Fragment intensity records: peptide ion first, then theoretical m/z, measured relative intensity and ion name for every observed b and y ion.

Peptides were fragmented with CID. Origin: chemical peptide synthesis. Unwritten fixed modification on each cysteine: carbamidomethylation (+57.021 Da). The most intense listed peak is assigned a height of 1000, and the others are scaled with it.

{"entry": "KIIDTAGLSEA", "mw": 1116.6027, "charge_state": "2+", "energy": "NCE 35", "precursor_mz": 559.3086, "peak_mz": [219.098, 242.186, 306.130, 355.270, 406.747, 419.214, 450.263, 470.297, 476.235, 514.785, 547.272, 571.345, 642.382, 648.320, 699.404, 763.347, 812.488, 876.431, 899.520, 1028.562], "y": [70, 40, 370, 260, 150, 60, 70, 150, 160, 630, 100, 100, 240, 90, 110, 240, 1000, 80, 290, 40], "annotation": ["y2", "b2", "y3", "b3", "b8²⁺", "y4", "b9²⁺", "b4", "y5", "b10²⁺", "y6", "b5", "b6", "y7", "b7", "y8", "b8", "y9", "b9", "b10"]}

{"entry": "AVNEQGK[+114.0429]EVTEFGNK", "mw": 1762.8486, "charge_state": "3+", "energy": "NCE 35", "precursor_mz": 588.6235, "peak_mz": [171.113, 261.156, 285.156, 297.648, 318.177, 348.172, 397.706, 414.198, 421.212, 462.227, 465.246, 485.733, 535.267, 542.257, 594.288, 599.278, 611.807, 650.312, 675.836, 695.336, 723.847, 740.357, 752.357, 794.404, 797.379, 809.379, 841.416, 846.913, 923.447, 970.459, 1069.527], "y": [30, 30, 50, 10, 80, 100, 60, 90, 30, 30, 230, 130, 150, 140, 50, 20, 170, 120, 110, 530, 50, 150, 40, 150, 1000, 40, 50, 30, 70, 60, 30], "annotation": ["b2", "y2", "b3", "y5²⁺", "y3", "y6²⁺", "y7²⁺", "b4", "b7²⁺", "y8²⁺", "y4", "b8²⁺", "b9²⁺", "b5", "y5", "b6", "y10²⁺", "b11²⁺", "y11²⁺", "y6", "b12²⁺", "y12²⁺", "b13²⁺", "y7", "y13²⁺", "b14²⁺", "b7", "y14²⁺", "y8", "b8", "b9"]}

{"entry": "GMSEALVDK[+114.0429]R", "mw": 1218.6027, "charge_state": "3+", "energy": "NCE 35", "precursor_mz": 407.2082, "peak_mz": [189.069, 209.132, 266.646, 316.180, 372.722, 417.257, 472.762, 516.278, 532.284, 589.265, 631.352], "y": [80, 30, 30, 50, 10, 30, 30, 1000, 90, 10, 30], "annotation": ["b2", "y2²⁺", "y3²⁺", "y4²⁺", "y5²⁺", "y2", "y7²⁺", "y8²⁺", "y3", "b6", "y4"]}

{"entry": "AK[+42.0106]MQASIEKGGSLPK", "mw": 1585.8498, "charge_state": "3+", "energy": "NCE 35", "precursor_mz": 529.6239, "peak_mz": [242.150, 244.166, 343.713, 373.190, 464.777, 501.303, 508.293, 543.784, 558.325, 572.286, 607.841, 673.361, 686.420, 758.414, 815.462], "y": [130, 20, 10, 30, 10, 20, 40, 60, 30, 10, 120, 1000, 10, 30, 10], "annotation": ["b2", "y2", "y7²⁺", "b3", "y9²⁺", "y5", "y10²⁺", "b10²⁺", "y6", "b5", "y12²⁺", "y13²⁺", "y7", "y14²⁺", "y8"]}